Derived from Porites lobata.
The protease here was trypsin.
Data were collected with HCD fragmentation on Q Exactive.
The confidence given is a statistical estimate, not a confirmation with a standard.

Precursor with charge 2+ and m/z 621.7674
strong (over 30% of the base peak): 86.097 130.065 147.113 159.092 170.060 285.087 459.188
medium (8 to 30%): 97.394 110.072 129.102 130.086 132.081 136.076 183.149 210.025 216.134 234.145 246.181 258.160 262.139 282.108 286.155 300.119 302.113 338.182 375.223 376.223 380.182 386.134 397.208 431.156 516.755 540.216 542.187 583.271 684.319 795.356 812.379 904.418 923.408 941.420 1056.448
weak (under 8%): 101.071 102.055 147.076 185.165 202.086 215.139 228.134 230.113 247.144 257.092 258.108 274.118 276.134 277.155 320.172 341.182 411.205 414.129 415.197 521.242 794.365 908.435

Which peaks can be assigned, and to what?
- 147.113: y1
- 234.145: y2
- 397.208: y3
- 583.271: y5
- 684.319: y6
- 812.379: y7
- 941.420: y8
- 1056.448: y9
- 302.113: b2
- 431.156: b3
- 129.102: y1-H2O
- 130.086: y1-NH3
- 216.134: y2-H2O
- 380.182: y3-NH3
- 794.365: y7-H2O
- 795.356: y7-NH3
- 923.408: y8-H2O
- 542.187: b4-NH3
- 274.118: a2
- 230.113: internal QT
- 258.108: internal EQ
- 101.071: Imm-Q
- 102.055: Imm-E
- 136.076: Imm-Y
- 159.092: Imm-W

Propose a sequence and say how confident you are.
WDEQTGEYSK
Estimated probability: 0.99

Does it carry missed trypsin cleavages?
No site was missed.

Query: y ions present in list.
y1, y2, y3, y5, y6, y7, y8 and y9.

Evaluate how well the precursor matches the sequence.
Theory gives m/z 621.7673; the error is then +0.2 ppm.

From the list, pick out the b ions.
b2 and b3.